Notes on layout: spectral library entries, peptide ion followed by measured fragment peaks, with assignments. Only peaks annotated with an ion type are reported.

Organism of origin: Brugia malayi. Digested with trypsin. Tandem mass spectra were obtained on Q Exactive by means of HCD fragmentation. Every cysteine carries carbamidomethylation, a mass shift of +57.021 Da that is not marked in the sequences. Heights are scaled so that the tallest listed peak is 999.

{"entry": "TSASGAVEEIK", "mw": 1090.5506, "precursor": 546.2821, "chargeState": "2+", "data": [[102.055,216,"Imm-E"],[129.102,604,"y1-H2O"],[130.086,429,"y1-NH3"],[147.112,414,"y1"],[161.091,660,"a2"],[171.076,999,"b2-H2O"],[189.086,467,"b2"],[198.086,199,"internal ASG-H2O"],[216.097,313,"internal ASG"],[242.112,376,"b3-H2O"],[260.196,215,"y2"],[371.227,208,"y3-H2O"],[518.279,223,"y4"],[745.404,368,"y7"],[832.437,561,"y8"],[903.474,465,"y9"]]}
Match confidence: 99%